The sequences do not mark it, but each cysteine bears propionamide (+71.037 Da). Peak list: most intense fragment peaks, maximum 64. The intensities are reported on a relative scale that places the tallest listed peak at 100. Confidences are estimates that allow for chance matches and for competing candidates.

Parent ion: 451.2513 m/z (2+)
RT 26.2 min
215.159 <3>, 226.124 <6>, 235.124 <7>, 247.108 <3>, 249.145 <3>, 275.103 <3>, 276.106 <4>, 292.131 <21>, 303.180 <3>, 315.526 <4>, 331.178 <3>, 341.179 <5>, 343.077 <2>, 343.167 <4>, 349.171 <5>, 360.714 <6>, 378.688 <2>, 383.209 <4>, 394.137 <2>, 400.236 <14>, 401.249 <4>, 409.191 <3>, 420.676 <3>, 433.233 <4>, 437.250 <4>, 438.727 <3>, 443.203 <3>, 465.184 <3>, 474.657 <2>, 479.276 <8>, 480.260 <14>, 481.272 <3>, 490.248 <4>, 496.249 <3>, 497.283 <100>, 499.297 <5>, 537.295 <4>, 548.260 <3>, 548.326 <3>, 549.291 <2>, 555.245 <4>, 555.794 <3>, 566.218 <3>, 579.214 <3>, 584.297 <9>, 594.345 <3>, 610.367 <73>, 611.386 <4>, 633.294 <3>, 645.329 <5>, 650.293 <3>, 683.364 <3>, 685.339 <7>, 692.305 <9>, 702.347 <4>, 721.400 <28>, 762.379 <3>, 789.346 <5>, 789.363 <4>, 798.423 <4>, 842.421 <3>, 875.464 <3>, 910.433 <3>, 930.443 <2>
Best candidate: YQLPPGAR
Probability correct: 98%
Other candidates: nothing close
Mods: none
Formula: C41H64N12O11
Precursor mass error: +7.0 ppm
Bonds covered: 4 of 7
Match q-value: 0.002
Species: Homo sapiens
Measured neutral mass: 900.488 Da
Termini: one end was not made by the enzyme
Peak identities: 249.145: y5++, 275.103: b2-NH3+, 292.131: b2+, 303.180: y3+, 383.209: y4-NH3+, 400.236: y4+, 480.260: y5-NH3+, 497.283: y5+, 610.367: y6+, 721.400: y7-NH3+

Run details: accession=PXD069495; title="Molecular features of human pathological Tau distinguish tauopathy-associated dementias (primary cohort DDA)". Sample: Homo sapiens. Recorded for this sample: material: cerebral cortex; clinical group: Alzheimer disease; extract: sarkosyl-insoluble fraction. Proteins were digested with trypsin. Instrument = timsTOF Pro.